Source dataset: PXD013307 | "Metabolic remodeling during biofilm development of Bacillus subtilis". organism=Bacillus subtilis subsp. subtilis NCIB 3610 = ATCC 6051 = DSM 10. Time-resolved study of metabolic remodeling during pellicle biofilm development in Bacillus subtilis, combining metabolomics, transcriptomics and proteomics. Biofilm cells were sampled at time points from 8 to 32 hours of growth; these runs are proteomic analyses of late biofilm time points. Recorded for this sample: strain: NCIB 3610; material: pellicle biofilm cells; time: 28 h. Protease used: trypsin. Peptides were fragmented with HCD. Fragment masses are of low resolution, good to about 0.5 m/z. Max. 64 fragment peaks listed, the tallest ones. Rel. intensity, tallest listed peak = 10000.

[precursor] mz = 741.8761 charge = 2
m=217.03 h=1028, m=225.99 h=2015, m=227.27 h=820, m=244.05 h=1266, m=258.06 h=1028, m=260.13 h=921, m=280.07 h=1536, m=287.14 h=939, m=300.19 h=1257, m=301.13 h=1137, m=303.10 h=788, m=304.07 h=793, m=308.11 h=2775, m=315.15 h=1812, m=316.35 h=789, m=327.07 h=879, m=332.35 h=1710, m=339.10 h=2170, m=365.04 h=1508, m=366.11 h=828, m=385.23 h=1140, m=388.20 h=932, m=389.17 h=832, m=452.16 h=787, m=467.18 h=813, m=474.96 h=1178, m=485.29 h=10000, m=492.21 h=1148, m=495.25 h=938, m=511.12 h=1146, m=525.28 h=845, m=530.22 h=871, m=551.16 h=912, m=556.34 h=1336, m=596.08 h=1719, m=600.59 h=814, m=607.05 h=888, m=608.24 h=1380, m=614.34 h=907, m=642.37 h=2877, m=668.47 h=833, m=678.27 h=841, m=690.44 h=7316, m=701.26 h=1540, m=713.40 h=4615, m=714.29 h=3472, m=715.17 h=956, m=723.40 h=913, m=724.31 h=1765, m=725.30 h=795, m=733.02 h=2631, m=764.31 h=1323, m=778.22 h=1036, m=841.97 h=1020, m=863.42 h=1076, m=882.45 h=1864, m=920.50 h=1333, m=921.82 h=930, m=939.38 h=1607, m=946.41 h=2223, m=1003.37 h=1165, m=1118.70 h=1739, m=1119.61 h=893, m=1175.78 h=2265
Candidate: M[Oxidation]C[Carbamidomethyl]GPTGVGVLYGKK
Estimated confidence: firm, 99%
Modifications: oxidation on M1 and carbamidomethylation on C2
Molecular formula: C64H107N17O19S2
Monoisotopic mass: 1481.7371 Da
Precursor mass error: +0.4 ppm
Stretches of unproven order: P4-T5, G8-V9, G12-K14
Peak annotations: 332.35 [y(3)], 495.25 [y(4)], 608.24 [y(5)], 764.31 [y(7)], 863.42 [y(8)], 920.50 [y(9)], 1118.70 [y(11)], 1175.78 [y(12)], 668.47 [y(13) 2+], 308.11 [b(2)], 365.04 [b(3)], 315.15 [y(3)-NH3], 690.44 [y(6)-NH3], 701.26 [b(7)-H2O], 280.07 [a(2)], 733.02 [precursor-H2O 2+], 1119.61 [y(11) isotope]